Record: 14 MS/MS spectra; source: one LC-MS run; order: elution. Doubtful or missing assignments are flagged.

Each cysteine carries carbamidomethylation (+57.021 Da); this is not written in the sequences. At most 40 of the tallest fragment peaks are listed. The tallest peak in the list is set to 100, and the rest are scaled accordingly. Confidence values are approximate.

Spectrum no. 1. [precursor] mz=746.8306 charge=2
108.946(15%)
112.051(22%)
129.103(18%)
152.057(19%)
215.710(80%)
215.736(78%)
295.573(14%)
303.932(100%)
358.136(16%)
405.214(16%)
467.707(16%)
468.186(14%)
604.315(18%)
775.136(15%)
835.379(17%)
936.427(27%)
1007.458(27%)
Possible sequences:
  (+42.01)-SGNGGAATTAEENGSK (good)
Modified residues: acetylation on the N-terminus; Calculated monoisotopic mass: 1491.6437 Da; Source protein: Porphobilinogen deaminase (Hmbs, P22907); Location: 2-17; Observed mass: 1491.647 Da
Ions assigned: 129.10 y1-H2O | 358.14 b4 | 405.21 y4 | 468.19 b6-H2O | 835.38 y8 | 936.43 y9 | 1007.46 y10

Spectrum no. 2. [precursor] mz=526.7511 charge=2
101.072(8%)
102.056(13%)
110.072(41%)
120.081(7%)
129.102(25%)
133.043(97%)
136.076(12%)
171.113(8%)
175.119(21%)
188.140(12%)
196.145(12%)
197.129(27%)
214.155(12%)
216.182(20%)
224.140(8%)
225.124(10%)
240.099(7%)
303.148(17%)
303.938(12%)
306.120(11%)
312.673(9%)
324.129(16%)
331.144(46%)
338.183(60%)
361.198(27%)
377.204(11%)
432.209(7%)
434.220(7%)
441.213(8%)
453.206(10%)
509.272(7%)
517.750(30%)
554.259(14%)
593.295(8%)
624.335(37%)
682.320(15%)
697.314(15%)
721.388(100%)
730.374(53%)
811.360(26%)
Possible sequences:
  QLEQTDYR (good)
Modified residues: none; Calculated monoisotopic mass: 1051.4934 Da; Source protein: Myeloid differentiation primary response protein MyD88 (Myd88, P22366); Location: 181-188; Observed mass: 1051.488 Da
Ions assigned: 101.07 a1 | 102.06 immonium E | 136.08 immonium Y | 175.12 y1 | 214.16 a2 | 224.14 b2-H2O | 225.12 b2-NH3 | 338.18 y2 | 453.21 y3 | 517.75 precursor-H2O²⁺ | 554.26 y4 | 682.32 y5 | 697.31 b6-H2O | 811.36 y6

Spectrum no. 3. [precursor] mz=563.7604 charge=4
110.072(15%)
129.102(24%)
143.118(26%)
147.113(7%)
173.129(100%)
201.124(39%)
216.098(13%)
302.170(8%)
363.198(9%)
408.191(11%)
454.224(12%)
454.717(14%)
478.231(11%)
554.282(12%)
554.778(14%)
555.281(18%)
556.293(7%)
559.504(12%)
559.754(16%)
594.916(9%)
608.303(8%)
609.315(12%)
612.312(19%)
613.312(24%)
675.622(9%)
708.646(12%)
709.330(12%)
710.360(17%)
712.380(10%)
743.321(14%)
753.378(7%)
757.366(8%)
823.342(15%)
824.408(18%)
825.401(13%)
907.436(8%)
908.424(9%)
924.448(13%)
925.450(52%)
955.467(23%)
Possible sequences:
  KVIEHCSNFREENMDTSR (good)
Modified residues: only the fixed ones; Calculated monoisotopic mass: 2251.0110 Da; Source protein: Protein zer-1 homolog (Zer1, Q80ZJ6); Location: 762-779; Observed mass: 2251.012 Da
Ions assigned: 110.07 immonium H | 363.20 y3 | 478.23 y4 | 559.50 precursor-NH3⁴⁺ | 559.75 precursor-NH3⁴⁺+i | 594.92 y14³⁺ | 675.62 y16³⁺ | 708.65 y17³⁺ | 743.32 y12²⁺ | 823.34 y13²⁺

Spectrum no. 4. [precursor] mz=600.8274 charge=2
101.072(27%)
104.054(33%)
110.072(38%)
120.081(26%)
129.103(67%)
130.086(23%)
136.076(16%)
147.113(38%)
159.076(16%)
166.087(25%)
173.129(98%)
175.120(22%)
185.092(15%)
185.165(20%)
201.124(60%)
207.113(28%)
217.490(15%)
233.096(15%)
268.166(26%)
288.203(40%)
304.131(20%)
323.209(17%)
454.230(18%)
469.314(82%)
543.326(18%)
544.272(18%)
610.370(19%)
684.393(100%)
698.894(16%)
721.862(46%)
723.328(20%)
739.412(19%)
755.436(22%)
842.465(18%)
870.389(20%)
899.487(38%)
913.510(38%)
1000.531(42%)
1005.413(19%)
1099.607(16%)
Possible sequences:
  SLTGSAPPLTEK (firm)
Modified residues: none; Calculated monoisotopic mass: 1199.6398 Da; Source protein: Inositol 1,4,5-triphosphate receptor associated 1 (Irag1, Q9WUX5); Location: 506-517; Observed mass: 1199.640 Da
Ions assigned: 129.10 y1-H2O | 130.09 y1-NH3 | 147.11 y1 | 173.13 a2 | 201.12 b2 | 684.39 y6 | 755.44 y7 | 842.47 y8 | 899.49 y9 | 1000.53 y10
Further peaks fit a co-eluting peptide: METTHSFGNPSISVSTQQPPKK/4 at m/z 601.05, with 469.31 y4 | 913.51 y8 | 1005.41 b9 | 1099.61 y10

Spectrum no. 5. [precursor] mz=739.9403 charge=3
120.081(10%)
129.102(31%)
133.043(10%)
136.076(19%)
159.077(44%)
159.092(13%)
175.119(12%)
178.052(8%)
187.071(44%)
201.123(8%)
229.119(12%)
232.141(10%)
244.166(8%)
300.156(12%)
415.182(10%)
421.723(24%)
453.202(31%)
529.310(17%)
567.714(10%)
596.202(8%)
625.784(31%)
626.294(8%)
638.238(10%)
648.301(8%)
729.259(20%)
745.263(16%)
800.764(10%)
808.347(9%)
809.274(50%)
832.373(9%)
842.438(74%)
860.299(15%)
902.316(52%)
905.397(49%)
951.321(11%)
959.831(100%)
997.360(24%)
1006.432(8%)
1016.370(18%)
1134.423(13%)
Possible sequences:
  DAIDWCCYHHDCCYSR (firm)
Modified residues: only the fixed ones; Calculated monoisotopic mass: 2216.7921 Da; Source protein: Group 10 secretory phospholipase A2 (Pla2g10, Q9QXX3); Location: 65-80; Observed mass: 2216.799 Da
Ions assigned: 133.04 immonium C(cam) | 136.08 immonium Y | 159.08 a2 | 159.09 immonium W | 175.12 y1 | 187.07 b2 | 201.12 int. ID-CO | 229.12 int. ID | 300.16 b3 | 415.18 b4 | 567.71 y8²⁺ | 729.26 y10²⁺ | 800.76 y11-NH3²⁺ | 809.27 y11²⁺ | 860.30 y6 | 902.32 y12²⁺ | 951.32 y13-NH3²⁺ | 959.83 y13²⁺ | 997.36 y7 | 1016.37 y14²⁺ | 1134.42 y8

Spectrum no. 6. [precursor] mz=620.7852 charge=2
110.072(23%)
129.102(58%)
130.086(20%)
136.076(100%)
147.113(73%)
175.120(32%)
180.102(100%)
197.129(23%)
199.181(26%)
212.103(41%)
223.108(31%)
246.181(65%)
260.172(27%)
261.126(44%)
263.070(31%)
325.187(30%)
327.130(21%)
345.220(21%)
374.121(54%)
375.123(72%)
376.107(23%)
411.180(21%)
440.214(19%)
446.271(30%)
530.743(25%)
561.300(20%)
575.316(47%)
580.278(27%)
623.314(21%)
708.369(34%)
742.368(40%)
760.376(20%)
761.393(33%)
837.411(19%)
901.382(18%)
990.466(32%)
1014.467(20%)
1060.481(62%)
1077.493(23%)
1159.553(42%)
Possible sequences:
  YSDNWEAVTR (firm)
Modified residues: none; Calculated monoisotopic mass: 1239.5520 Da; Source protein: Cation-independent mannose-6-phosphate receptor (Igf2r, Q07113); Location: 1380-1389; Observed mass: 1239.556 Da
Ions assigned: 136.08 immonium Y | 175.12 y1 | 223.11 a2 | 446.27 y4 | 530.74 y9-NH3²⁺ | 575.32 y5 | 761.39 y6 | 990.47 y8 | 1060.48 y9-NH3 | 1077.49 y9

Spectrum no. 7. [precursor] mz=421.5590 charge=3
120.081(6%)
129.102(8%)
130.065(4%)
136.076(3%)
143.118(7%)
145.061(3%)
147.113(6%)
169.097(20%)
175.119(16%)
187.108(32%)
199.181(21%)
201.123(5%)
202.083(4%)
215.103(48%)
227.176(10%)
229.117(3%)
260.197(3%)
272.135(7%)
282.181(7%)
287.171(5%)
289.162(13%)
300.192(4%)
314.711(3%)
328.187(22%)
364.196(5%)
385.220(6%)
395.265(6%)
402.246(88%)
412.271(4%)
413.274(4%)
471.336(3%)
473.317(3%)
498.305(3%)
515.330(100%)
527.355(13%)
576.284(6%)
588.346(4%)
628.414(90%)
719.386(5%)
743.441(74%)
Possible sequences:
  ATPEMVSMLKR (tentative)
Observed mass: 1261.655 Da
Ions assigned: 175.12 y1 | 364.20 y9³⁺

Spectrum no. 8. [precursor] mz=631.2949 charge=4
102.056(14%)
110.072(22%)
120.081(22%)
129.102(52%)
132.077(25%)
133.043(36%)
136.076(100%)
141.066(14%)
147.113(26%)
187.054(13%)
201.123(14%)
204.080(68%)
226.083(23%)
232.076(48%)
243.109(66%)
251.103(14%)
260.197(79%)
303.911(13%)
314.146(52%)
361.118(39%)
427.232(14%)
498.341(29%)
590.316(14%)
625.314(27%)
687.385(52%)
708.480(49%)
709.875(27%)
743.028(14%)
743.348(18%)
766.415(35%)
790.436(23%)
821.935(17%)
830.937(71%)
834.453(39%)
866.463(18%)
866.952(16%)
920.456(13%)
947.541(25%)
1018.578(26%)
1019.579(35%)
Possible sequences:
  YDQEFCFSHNGYHEPLPLLR (tentative)
Observed mass: 2521.150 Da
Ions assigned: 102.06 immonium E | 110.07 immonium H | 120.08 immonium F | 133.04 immonium C(cam) | 136.08 immonium Y | 251.10 a2 | 498.34 y4 | 708.48 y6 | 920.46 y15²⁺

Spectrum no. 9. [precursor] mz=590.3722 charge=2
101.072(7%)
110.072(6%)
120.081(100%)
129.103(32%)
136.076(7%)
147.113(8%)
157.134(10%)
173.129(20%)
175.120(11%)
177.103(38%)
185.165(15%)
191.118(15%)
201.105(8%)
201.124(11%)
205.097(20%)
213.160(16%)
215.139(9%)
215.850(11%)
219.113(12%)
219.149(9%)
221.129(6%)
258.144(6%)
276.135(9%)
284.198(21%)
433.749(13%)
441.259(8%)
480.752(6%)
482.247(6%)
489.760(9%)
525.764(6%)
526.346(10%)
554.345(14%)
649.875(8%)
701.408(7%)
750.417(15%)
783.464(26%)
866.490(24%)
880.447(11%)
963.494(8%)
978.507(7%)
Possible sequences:
  VLALPPESLIK (good)
Modified residues: none; Calculated monoisotopic mass: 1178.7275 Da; Source protein: Probable arginine--tRNA ligase, mitochondrial (Rars2, Q3U186); Location: 16-26; Observed mass: 1178.730 Da
Ions assigned: 129.10 y1-H2O | 147.11 y1 | 185.17 a2 | 213.16 b2 | 284.20 b3 | 783.46 y7
Further peaks fit a co-eluting peptide: RGIGGIFFDDLDSPSKEEAFR/4 at m/z 589.80, with 175.12 y1 | 441.26 b5 | 554.35 b6 | 701.41 b7 | 963.49 y8

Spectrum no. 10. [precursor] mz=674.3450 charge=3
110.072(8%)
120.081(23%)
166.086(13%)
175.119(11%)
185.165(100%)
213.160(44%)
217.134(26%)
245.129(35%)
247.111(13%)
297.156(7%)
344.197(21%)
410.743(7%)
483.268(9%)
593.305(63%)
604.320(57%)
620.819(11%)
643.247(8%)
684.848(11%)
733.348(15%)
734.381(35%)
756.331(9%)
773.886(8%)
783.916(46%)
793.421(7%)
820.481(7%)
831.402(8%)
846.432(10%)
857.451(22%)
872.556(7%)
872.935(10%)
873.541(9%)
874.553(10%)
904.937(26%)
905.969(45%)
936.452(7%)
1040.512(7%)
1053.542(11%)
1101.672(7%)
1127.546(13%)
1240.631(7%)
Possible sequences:
  VLFDGDAHILM(+15.99)SIPSSFR (good)
Modified residues: oxidation on M11; Calculated monoisotopic mass: 2020.0088 Da; Source protein: Mucin-2 (Fcgbp, E9Q9C6); Location: 2140-2157; Observed mass: 2020.013 Da
Ions assigned: 110.07 immonium H | 120.08 immonium F | 175.12 y1 | 185.17 a2 | 213.16 b2 | 297.16 y5²⁺ | 593.31 y5 | 773.89 y14²⁺ | 793.42 y7 | 831.40 y15²⁺ | 872.94 y16-CH4SO²⁺ | 904.94 y16²⁺ | 1053.54 y9
Further peaks fit a co-eluting peptide: LVPFVVQLSGHLAQETER/3 at m/z 675.04, with 733.35 y6 | 846.43 y7 | 1040.51 y9 | 1127.55 y10 | 1240.63 y11

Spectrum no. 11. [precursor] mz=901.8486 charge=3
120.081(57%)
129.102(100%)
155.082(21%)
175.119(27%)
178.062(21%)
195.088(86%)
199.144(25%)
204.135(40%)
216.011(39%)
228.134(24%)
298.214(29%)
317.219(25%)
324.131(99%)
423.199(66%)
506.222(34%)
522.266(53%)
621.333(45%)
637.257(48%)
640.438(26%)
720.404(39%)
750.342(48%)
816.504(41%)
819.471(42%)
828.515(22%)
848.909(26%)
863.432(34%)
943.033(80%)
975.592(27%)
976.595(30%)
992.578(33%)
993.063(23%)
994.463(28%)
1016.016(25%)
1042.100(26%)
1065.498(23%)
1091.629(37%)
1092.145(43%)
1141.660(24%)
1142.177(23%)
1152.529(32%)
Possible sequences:
  GHEVVVVVPEVSWQLTKPLNFVVK (good)
Modified residues: none; Calculated monoisotopic mass: 2702.5160 Da; Source protein: UDP-glucuronosyltransferase 1A7 (Ugt1a7, Q6ZQM8); Location: 52-75; Observed mass: 2702.524 Da
Ions assigned: 120.08 immonium F | 129.10 y1-H2O | 195.09 b2 | 199.14 int. VV | 228.13 int. LN | 298.21 int. VVV | 324.13 b3 | 423.20 b4 | 522.27 b5 | 621.33 b6 | 720.40 b7 | 816.50 y7 | 819.47 b8 | 943.03 y16²⁺ | 992.58 y17²⁺ | 1042.10 y18²⁺ | 1091.63 y19²⁺

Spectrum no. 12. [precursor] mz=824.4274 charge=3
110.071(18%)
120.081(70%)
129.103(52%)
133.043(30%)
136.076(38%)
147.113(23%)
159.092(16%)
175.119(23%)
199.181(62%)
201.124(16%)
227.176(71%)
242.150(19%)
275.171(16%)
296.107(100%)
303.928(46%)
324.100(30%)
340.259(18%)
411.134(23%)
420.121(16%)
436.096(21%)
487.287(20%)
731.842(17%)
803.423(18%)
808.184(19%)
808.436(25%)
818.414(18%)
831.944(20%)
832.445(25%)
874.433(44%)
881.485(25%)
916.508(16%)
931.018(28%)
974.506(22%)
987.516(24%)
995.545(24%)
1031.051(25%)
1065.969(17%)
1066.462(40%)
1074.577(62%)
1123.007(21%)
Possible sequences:
  CYSAEVVTLWYRPPDVLFGAK (good)
Modified residues: only the fixed ones; Calculated monoisotopic mass: 2470.2355 Da; Source protein: Cyclin-dependent kinase 5 (Cdk5, P49615); Location: 157-177; Observed mass: 2470.260 Da
Ions assigned: 120.08 immonium F | 129.10 y1-H2O | 133.04 a1 | 136.08 immonium Y | 147.11 y1 | 159.09 immonium W | 201.12 y2-NH3 | 275.17 y3 | 296.11 a2 | 324.10 b2 | 411.13 b3 | 818.41 precursor-H2O³⁺ | 831.94 y14²⁺ | 832.45 y14²⁺+i | 881.49 y15²⁺ | 931.02 y16²⁺ | 995.55 y17²⁺ | 1031.05 y18²⁺ | 1074.58 y19²⁺

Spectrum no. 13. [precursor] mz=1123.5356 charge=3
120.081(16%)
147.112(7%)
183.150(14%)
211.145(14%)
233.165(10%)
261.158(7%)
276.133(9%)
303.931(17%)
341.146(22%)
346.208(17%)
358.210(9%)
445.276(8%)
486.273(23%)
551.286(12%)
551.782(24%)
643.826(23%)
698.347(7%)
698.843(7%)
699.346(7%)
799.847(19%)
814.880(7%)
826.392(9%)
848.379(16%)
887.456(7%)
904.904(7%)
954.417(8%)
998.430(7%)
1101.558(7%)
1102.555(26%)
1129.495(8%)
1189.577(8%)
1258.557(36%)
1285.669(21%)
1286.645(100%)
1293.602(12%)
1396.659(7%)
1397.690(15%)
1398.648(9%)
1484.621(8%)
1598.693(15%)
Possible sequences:
  FILDGWHEMEPENPLFQPSPSMNNLVAQK (good)
Modified residues: none; Calculated monoisotopic mass: 3367.6006 Da; Source protein: Hydroxyacyl-coenzyme A dehydrogenase, mitochondrial (Hadh, Q61425); Location: 272-300; Observed mass: 3367.585 Da
Ions assigned: 120.08 immonium F | 147.11 y1 | 233.17 a2 | 261.16 b2 | 341.15 int. PEN | 346.21 y3 | 358.21 int. PLF | 445.28 y4 | 486.27 int. PLFQ | 551.29 y10²⁺ | 698.35 y13-H2O²⁺ | 698.84 y13-NH3²⁺ | 699.35 y13-NH3²⁺+i | 799.85 b13²⁺ | 848.38 b14²⁺ | 904.90 b15²⁺ | 1101.56 y10 | 1129.50 b9 | 1258.56 b10 | 1285.67 y12 | 1598.69 b13

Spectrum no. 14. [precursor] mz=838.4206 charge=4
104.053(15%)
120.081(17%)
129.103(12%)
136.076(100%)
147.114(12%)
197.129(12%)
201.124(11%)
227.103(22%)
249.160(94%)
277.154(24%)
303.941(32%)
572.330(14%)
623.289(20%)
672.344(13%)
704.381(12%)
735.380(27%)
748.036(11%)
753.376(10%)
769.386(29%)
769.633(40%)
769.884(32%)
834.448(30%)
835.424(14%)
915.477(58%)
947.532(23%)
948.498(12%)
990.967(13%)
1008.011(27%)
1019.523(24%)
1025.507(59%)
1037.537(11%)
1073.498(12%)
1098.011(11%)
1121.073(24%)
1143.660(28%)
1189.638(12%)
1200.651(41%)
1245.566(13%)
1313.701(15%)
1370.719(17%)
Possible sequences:
  YLPELM(+15.99)AEKDSLDPSFTHAMQLLSVEIEK (tentative)
Observed mass: 3349.653 Da
Ions assigned: 104.05 immonium M | 120.08 immonium F | 129.10 y1-H2O | 136.08 immonium Y | 147.11 y1 | 201.12 int. SL | 227.10 int. PE | 249.16 a2 | 277.15 b2 | 704.38 y6 | 769.39 y27⁴⁺ | 769.63 y27⁴⁺+i | 769.88 y27⁴⁺+2i | 915.48 y16²⁺ | 1025.51 y27³⁺ | 1189.64 y10
Further peaks fit a co-eluting peptide: FRENLIYTYIGPVLVSVNPYR/3 at m/z 838.46, with 735.38 y6 | 834.45 y7 | 947.53 y8 | 1037.54 b8 | 1143.66 y10 | 1370.72 b11

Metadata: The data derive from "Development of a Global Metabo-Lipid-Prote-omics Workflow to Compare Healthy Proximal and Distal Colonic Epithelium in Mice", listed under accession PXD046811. Species sampled: Mus musculus. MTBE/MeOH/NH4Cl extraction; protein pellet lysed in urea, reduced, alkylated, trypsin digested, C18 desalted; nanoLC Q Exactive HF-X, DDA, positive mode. Sample conditions: genotype: wild type; health: healthy. Digestion of the proteins employed trypsin. Data were collected with HCD fragmentation on Q Exactive HF-X.